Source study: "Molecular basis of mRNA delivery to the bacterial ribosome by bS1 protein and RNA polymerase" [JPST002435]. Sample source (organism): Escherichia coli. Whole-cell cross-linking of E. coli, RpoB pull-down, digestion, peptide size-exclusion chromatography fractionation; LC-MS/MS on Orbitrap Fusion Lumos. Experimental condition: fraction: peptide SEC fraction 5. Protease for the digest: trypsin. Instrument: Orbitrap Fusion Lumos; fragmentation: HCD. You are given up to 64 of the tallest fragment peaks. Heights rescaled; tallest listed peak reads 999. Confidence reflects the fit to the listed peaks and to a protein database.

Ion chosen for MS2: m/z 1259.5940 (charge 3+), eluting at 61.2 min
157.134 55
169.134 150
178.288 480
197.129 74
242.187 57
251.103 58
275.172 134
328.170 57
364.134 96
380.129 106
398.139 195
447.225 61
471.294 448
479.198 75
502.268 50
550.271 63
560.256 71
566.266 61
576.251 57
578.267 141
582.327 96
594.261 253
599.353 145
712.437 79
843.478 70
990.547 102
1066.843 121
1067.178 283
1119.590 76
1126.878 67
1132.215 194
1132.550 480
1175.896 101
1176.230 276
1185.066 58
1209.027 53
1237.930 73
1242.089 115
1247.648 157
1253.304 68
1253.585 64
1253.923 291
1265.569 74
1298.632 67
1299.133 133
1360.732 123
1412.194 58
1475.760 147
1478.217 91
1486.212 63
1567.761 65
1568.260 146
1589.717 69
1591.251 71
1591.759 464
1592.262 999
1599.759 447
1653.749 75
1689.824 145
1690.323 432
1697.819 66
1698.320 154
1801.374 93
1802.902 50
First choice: YSM[+15.9949]PVPMMN[+0.9840]IINGGEHADNNVDIQEFMIQPVGAK (high) or YSMPVPM[+15.9949]MNIINGGEHADNNVDIQEFMIQPVGAK via the M+1 peak (very low)
Elemental formula: C163H254N42O53S4
Matched intensity: 56%
Residues whose order the peaks leave open: Y1-S2, P4-V5, P6-M7, M8-I10, G13-D18, N19-V21, P30-V31, G32-K34
Fragment assignments for the leading candidate:
- 1592.262: y_29^2
- 471.294: y_5
- 1690.323: y_31^2
- 1253.923: precursor-17^3
- 1176.230: y_32^3
- 594.261: b_5
- 398.139: b_3
- 1247.648: y_11
- 169.134: internal PV-28
- 1475.760: y_13
- 599.353: y_6
- 275.172: y_3
- 1299.133: y_24^2 isotope
- 1360.732: y_12
- 1242.089: y_23^2
- 380.129: b_3-18
- 990.547: y_9
- 582.327: y_6-17
- 1478.217: y_27^2
- 712.437: y_7
- 1119.590: y_10
- 1653.749: b_29^2
- 1265.569: b_23^2
- 197.129: internal PV
- 843.478: y_8
- 1589.717: b_28^2
- 1298.632: y_24^2
- 1253.585: precursor-18^3
- 566.266: a_5
- 251.103: b_2
- 1185.066: y_22^2
- 328.170: internal VPM
- 576.251: b_5-18
- 1209.027: b_22^2
- 1802.902: y_16